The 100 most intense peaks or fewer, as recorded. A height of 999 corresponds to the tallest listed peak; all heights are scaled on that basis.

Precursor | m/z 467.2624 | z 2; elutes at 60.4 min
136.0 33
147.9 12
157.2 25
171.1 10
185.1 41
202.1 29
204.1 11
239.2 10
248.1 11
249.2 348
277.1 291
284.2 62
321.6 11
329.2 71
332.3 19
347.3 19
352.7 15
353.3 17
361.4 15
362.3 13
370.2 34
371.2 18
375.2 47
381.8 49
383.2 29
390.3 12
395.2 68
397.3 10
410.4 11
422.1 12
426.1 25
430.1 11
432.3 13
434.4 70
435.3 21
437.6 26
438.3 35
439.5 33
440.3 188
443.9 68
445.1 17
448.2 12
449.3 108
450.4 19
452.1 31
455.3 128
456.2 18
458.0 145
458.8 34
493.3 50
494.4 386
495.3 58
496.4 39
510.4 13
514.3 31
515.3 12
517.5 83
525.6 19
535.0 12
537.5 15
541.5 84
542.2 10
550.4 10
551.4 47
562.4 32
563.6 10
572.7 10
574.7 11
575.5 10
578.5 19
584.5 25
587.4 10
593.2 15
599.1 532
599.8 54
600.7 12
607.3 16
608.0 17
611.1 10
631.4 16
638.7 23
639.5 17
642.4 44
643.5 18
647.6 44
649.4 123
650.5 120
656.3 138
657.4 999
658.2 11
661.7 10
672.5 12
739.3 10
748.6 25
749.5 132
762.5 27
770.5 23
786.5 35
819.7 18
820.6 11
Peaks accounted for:
  284.2 y2
  494.4 y4
  657.4 y5
  770.5 y6
  277.1 b2
  440.3 b3
  786.5 b6
  249.2 a2
  495.3 y4+i
Candidate: YLYPIK[Label:13C(6)15N(2)]E
P(correct): 99%
Modified residues: a heavy SILAC label on K6
Mass error: +0.4 ppm
Backbone bonds with an ion: 5 of 6
Source protein: Signal transduction protein TRAP (traP, Q7A2Q4)
Residues: 161-167
Taxon: Staphylococcus aureus

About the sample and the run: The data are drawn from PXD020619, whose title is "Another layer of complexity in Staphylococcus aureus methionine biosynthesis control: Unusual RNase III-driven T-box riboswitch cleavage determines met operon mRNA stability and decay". The sample was prepared from Staphylococcus aureus subsp. aureus str. Newman. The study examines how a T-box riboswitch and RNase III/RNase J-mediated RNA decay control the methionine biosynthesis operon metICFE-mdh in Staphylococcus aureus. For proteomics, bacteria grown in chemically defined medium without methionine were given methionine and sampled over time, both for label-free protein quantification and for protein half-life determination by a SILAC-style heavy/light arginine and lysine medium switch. The sample was digested using trypsin. Fragmentation = CID. The fragment scans are low resolution (about ±0.5 m/z).